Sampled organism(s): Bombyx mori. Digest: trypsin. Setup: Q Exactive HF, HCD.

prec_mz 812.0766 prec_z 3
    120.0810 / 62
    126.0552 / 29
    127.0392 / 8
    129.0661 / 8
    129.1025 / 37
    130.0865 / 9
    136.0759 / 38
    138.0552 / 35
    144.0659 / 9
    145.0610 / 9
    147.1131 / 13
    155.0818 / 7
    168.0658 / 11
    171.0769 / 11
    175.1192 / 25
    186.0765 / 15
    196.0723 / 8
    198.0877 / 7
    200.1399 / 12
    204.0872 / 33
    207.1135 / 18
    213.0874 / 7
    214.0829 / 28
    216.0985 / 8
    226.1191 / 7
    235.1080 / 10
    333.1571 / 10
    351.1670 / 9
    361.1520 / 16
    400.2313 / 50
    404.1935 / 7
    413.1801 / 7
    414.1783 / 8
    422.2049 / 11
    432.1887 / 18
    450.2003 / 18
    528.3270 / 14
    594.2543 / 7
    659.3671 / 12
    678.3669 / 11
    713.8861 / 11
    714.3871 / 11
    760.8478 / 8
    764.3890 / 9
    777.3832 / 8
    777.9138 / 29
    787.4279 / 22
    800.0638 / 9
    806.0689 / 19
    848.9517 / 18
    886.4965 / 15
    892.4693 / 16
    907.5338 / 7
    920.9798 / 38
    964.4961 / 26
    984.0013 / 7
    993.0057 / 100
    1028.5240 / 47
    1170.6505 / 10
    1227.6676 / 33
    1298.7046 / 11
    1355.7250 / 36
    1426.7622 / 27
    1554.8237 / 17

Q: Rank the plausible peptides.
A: GSSFAGSGSAAGAAGAGGNLVQMKPQR [99%]

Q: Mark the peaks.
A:
175.1192	y(1)
400.2313	y(3)
528.3270	y(4)
659.3671	y(5)
787.4279	y(6)
886.4965	y(7)
1170.6505	y(10)
1227.6676	y(11)
1298.7046	y(12)
1355.7250	y(13)
678.3669	y(13)(2+)
1426.7622	y(14)
713.8861	y(14)(2+)
1554.8237	y(16)
777.9138	y(16)(2+)
848.9517	y(18)(2+)
892.4693	y(19)(2+)
920.9798	y(20)(2+)
964.4961	y(21)(2+)
993.0057	y(22)(2+)
1028.5240	y(23)(2+)
145.0610	b(2)
450.2003	b(5)
594.2543	b(7)
984.0013	y(22)-H2O(2+)
214.0829	b(3)-H2O
361.1520	b(4)-H2O
432.1887	b(5)-H2O
422.2049	a(5)
806.0689	parent-H2O(3+)
129.0661	internal-AG
198.0877	internal-AGS-H2O
207.1135	internal-SF-CO
216.0985	internal-AGS
226.1191	internal-PQ
235.1080	internal-SF
120.0810	imm(F)
714.3871	y(14)(2+)+i